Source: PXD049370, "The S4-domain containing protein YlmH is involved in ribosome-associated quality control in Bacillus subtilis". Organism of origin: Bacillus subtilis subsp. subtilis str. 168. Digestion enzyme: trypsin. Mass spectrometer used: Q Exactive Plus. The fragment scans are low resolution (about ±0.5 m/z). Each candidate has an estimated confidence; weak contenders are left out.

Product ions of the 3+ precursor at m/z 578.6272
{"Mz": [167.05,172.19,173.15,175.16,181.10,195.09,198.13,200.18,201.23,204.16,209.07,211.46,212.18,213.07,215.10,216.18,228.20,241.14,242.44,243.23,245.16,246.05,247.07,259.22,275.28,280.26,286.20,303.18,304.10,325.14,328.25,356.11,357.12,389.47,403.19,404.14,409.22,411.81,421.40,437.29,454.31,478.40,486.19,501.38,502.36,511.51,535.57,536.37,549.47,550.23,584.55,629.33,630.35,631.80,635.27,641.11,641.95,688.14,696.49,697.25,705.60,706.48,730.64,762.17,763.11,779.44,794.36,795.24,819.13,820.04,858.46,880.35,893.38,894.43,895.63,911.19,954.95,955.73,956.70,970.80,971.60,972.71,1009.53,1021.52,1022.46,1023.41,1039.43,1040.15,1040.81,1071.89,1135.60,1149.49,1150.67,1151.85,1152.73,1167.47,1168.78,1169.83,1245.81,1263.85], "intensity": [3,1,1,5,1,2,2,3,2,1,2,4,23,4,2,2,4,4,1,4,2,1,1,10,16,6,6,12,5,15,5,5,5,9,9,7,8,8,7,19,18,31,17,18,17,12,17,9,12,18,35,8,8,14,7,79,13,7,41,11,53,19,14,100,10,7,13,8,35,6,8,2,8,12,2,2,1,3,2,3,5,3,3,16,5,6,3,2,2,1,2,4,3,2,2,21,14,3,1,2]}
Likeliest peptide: PNIEIPDDEEAHVKK
Match probability: 0.99
Formula: C75H120N20O27
Intensity explained: 52%
Bond coverage: 11 of 14
Protein match: Replication initiation factor RepA (repA, Q84BM6)
Location: 177-191
Species: Bacillus subtilis
Peptide ends: one end was not made by the enzyme
Residues the ladder does not order: P6-D7, E10-A11, H12-V13
Peak labels: 762.17 is y13^2 | 641.11 is y11^2 | 705.60 is y12^2 | 696.49 is y12-H2O^2 | 819.13 is y14^2 | 584.55 is y10^2 | 478.40 is y8^2 | 212.18 is b2 | 437.29 is b4-NH3 | 454.31 is b4 | 275.28 is y2 | 325.14 is b3 | 730.64 is b13^2 | 794.36 is b14^2 | 511.51 is y4 | 894.43 is b8 | 411.81 is y7-H2O^2 | 779.44 is b7 | 1023.41 is b9 | 895.63 is b8 isotope